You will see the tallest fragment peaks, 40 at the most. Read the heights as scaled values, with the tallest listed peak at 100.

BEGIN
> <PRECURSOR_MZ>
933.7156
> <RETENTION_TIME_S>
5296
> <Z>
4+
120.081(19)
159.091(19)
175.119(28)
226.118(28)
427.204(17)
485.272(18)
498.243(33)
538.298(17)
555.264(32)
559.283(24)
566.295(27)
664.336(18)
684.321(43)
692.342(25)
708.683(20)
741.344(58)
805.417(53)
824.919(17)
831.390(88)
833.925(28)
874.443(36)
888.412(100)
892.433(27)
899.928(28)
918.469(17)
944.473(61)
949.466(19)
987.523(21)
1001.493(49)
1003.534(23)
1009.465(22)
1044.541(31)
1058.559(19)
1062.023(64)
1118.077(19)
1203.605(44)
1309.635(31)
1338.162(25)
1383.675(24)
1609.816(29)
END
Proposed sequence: VTVEHPDKLEEK[Glutaryl]FPQVAATGDGPDIIFWAHDR
Probability: 15%
Other possibilities: VTVEHPDK[Glutaryl]LEEKFPQVAATGDGPDIIFWAHDR (confidence 15%)
The doubt is over which residue is modified.
Measured neutral mass: 3730.833 Da
Fragment annotation for the leading candidate:
831.390: y6
944.473: y7
741.344: y13-NH3^2
1203.605: b21^2
684.321: y5
498.243: y4
1309.635: y11-NH3
833.925: b13^2
226.118: int(PQ)
175.119: y1
566.295: b5
892.433: b24^3
159.091: immonium W
120.081: immonium F
664.336: b16^3
427.204: y3
824.919: b13-H2O^2
538.298: a5

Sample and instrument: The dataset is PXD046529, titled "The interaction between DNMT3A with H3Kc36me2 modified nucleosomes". Sample species: Homo sapiens. Recorded for this sample: material: recombinant DNMT3A1 (1-427) in complex with H3Kc36me2 nucleosomes; treatment: EDC/sulfo-NHS cross-linking; extract: gel bands above DNMT3A1 1-427, tryptic digest. The digestion used trypsin. Mass spectrometer: Orbitrap Fusion Lumos.